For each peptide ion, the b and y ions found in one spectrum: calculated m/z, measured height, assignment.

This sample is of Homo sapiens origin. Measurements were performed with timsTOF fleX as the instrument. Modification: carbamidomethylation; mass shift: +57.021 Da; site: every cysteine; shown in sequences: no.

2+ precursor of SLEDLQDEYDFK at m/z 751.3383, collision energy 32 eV
294.181 | 848 = y2 / 330.166 | 823 = b3 /
409.208 | 291 = y3 / 445.193 | 759 = b4 /
558.277 | 975 = b5 / 572.271 | 557 = y4 /
686.336 | 557 = b6 / 701.314 | 139 = y5 /
801.362 | 620 = b7 / 816.341 | 532 = y6 /
930.405 | 1000 = b8 / 944.400 | 722 = y7 /
1057.484 | 899 = y8 / 1172.511 | 570 = y9 /
1208.495 | 620 = b10 / 1301.553 | 392 = y10

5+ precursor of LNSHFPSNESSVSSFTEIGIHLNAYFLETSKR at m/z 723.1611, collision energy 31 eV
367.214 | 802 = y6++ / 491.294 | 509 = y4 /
513.736 | 642 = b9++ / 557.252 | 623 = b10++ /
599.294 | 538 = b5 / 600.768 | 519 = b11++ /
620.336 | 1000 = y5 / 650.302 | 396 = b12++ /
693.818 | 773 = b13++ / 733.420 | 274 = y6 /
739.891 | 745 = y12++ / 783.378 | 519 = b7 /
796.433 | 623 = y13++ / 824.944 | 698 = y14++ /
880.489 | 189 = y7 / 881.486 | 594 = y15++ /
946.007 | 368 = y16++ / 996.531 | 566 = y17++ /
1043.552 | 368 = y8 / 1070.065 | 528 = y18++ /
1157.097 | 415 = y20++ / 1200.528 | 123 = b11

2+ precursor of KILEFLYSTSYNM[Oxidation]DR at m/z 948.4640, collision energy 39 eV
484.313 | 1000 = b4 / 631.381 | 414 = b5 /
714.288 | 636 = y5 / 744.465 | 697 = b6 /
801.320 | 565 = y6 / 1152.463 | 121 = y9 /
1265.547 | 384 = y10

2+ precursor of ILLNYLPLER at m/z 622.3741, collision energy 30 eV
454.302 | 637 = b4 / 514.298 | 901 = y4 /
617.366 | 615 = b5 / 627.382 | 571 = y5 /
730.450 | 517 = b6 / 790.446 | 967 = y6 /
904.489 | 1000 = y7 / 1017.573 | 637 = y8 /
1130.657 | 561 = y9

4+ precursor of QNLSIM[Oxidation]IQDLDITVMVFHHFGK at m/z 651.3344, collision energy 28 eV
556.309 | 594 = b5 / 703.344 | 510 = b6 /
715.866 | 594 = y12++ / 772.389 | 1000 = y6 /
772.408 | 542 = y13++

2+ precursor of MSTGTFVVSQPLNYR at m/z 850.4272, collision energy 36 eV
338.182 | 195 = y2 / 452.225 | 356 = y3 /
478.197 | 398 = b5 / 565.309 | 280 = y4 /
625.265 | 627 = b6 / 662.362 | 1000 = y5 /
724.333 | 356 = b7 / 790.421 | 356 = y6 /
823.402 | 347 = b8 / 877.453 | 983 = y7 /
910.434 | 381 = b9 / 976.521 | 576 = y8 /
1038.492 | 263 = b10 / 1075.589 | 559 = y9 /
1222.658 | 119 = y10 / 1248.629 | 390 = b12 /
1380.727 | 161 = y12 / 1481.775 | 491 = y13